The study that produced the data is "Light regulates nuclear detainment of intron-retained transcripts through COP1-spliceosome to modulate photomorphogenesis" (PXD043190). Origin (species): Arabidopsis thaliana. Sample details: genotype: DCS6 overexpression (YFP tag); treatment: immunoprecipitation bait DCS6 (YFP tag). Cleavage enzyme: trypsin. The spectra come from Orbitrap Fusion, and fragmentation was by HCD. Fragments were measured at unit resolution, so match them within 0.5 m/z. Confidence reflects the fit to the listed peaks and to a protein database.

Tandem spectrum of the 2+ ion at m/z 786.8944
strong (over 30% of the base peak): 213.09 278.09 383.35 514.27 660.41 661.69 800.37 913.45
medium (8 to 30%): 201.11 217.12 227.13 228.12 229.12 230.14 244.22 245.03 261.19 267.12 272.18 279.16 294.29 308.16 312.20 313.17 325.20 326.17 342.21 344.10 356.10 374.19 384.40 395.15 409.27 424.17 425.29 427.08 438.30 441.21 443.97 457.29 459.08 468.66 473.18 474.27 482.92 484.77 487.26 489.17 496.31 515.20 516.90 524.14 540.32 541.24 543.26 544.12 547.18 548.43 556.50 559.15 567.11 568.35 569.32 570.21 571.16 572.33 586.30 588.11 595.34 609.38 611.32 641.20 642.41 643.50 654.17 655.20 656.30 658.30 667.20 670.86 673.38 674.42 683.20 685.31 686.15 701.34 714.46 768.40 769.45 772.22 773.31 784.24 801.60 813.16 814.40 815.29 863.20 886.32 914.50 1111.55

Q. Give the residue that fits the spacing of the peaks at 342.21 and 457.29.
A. Spacing 115.08 -> aspartate (D), residue mass 115.03.

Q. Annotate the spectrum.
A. 213.09 = b2; 278.09 = y2; 342.21 = b3; 457.29 = b4; 568.35 = b5-H2O; 569.32 = b5-H2O isotope; 586.30 = b5; 660.41 = y6; 685.31 = b6; 800.37 = b7; 913.45 = b8; 914.50 = b8 isotope; 1111.55 = b10

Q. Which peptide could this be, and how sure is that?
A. LVEDEVDIPTLAMQ
Probability correct: 99%

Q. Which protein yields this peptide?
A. Protein ACTIVITY OF BC1 COMPLEX KINASE 1, chloroplastic (ABC1K1, Q8RWG1), residues 645 to 658 (other genes whose proteins hold it: 2).